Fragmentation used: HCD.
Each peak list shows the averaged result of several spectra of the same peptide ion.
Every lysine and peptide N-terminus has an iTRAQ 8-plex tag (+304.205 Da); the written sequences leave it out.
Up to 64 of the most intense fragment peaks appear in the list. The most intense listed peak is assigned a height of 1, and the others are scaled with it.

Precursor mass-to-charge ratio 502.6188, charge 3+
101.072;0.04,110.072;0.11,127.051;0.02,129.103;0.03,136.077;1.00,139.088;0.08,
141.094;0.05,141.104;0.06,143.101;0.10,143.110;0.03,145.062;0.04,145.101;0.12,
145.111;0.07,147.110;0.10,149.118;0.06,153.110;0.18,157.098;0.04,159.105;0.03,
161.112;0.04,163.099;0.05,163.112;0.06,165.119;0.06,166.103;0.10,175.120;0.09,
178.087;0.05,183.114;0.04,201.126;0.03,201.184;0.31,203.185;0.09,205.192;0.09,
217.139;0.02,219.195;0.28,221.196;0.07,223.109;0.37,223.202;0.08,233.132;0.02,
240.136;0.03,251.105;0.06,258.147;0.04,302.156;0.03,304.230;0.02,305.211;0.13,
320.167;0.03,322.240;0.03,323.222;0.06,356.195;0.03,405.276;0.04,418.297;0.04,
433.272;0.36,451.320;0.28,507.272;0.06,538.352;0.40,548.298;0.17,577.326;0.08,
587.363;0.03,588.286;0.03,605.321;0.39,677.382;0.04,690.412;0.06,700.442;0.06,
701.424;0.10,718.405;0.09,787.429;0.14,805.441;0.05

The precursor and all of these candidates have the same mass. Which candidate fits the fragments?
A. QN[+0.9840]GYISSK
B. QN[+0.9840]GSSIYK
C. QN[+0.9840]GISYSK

Answer C: QN[+0.9840]GISYSK. Matched b and y fragment ions: 5 for A, 4 for B and 8 for C.

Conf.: secure, 99%
Peak assignments:
101.072 → imm. Q
136.077 → imm. Y
183.114 → internal IS-18
201.126 → internal IS
223.109 → internal SY-28
240.136 → internal GIS-18
251.105 → internal SY
258.147 → internal GIS
305.211 → intact tag
405.276 → a1
433.272 → b1
451.320 → y1
538.352 → y2
548.298 → b2
577.326 → a3
605.321 → b3
690.412 → a4
701.424 → y3
718.405 → b4
787.429 → b5-18
805.441 → b5